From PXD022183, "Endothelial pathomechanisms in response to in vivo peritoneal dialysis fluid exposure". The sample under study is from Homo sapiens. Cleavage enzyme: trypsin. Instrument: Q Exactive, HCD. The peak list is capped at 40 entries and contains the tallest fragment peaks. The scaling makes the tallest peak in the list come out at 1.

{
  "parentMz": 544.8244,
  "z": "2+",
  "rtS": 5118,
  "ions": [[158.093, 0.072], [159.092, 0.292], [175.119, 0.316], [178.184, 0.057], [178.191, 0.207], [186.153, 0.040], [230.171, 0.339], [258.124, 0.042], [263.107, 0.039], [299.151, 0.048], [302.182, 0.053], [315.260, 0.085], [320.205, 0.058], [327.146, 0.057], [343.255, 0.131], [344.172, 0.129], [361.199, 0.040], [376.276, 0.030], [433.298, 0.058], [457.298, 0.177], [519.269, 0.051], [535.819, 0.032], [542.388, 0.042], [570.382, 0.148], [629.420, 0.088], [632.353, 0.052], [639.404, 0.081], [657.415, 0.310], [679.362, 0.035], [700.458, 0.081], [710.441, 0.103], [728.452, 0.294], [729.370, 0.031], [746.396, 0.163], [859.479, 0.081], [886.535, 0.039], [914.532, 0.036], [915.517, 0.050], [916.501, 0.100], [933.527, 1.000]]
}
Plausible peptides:
  [+229.1629]-LNLSAWR	99%
Modified residues: a TMT 6/10/11-plex tag on the N-terminus; Molecular formula: C47[13C]4H82N13[15N]O12; Calculated monoisotopic mass: 1087.6341 Da; Precursor mass error: +0.1 ppm; Matched intensity: 62%; Backbone bonds with an ion: 6 of 6; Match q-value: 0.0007; Protein match: Eosinophil peroxidase (EPX, P11678); Order taken from the database: none
Matched peaks: {"tag ion": 230.17, "y1": 175.12, "b4": 657.42, "b5": 728.45, "immonium W": 159.09, "b2": 457.30, "y6": 746.40, "b3": 570.38, "b1": 343.26, "y2-NH3": 344.17, "b5-H2O": 710.44, "a4": 629.42, "a1": 315.26, "a5": 700.46, "b4-H2O": 639.40, "y1-NH3": 158.09, "y5": 632.35, "y4": 519.27, "a3": 542.39, "internal AW": 258.12, "y2": 361.20, "a6": 886.54, "b6": 914.53, "precursor-H2O 2+": 535.82, "y6-NH3": 729.37}